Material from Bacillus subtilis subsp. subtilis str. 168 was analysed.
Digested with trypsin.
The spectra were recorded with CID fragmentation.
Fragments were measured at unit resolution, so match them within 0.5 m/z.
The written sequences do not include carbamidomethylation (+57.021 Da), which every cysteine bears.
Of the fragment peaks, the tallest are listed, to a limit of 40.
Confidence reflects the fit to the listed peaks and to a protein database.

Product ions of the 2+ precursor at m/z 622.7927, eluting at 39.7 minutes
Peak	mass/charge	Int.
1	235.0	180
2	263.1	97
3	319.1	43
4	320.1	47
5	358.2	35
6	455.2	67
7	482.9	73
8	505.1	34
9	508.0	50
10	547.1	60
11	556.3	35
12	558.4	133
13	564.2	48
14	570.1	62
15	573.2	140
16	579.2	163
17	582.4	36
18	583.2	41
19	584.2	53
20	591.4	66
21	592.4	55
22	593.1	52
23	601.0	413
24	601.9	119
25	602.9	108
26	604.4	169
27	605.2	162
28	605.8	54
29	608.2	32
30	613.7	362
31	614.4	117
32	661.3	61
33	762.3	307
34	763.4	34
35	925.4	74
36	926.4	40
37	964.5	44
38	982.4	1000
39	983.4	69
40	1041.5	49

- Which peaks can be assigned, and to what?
  319.1 is y3 +DGK; 547.1 is y5 +EV; 661.3 is y6 +N; 762.3 is y7 +T; 925.4 is y8 +Y; 982.4 is y9 +G; 573.2 is y10^2 +Y; 263.1 is b2 +VY; 320.1 is b3 +G; 584.2 is b5 +YT; 926.4 is b8 +NEV; 1041.5 is b9 +D; 964.5 is y9-H2O; 235.0 is a2; 455.2 is a4; 556.3 is a5; 613.7 is precursor-H2O^2; 763.4 is y7 13C; 983.4 is y9 13C

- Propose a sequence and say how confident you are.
  1. VYGYTNEVDGK: 99%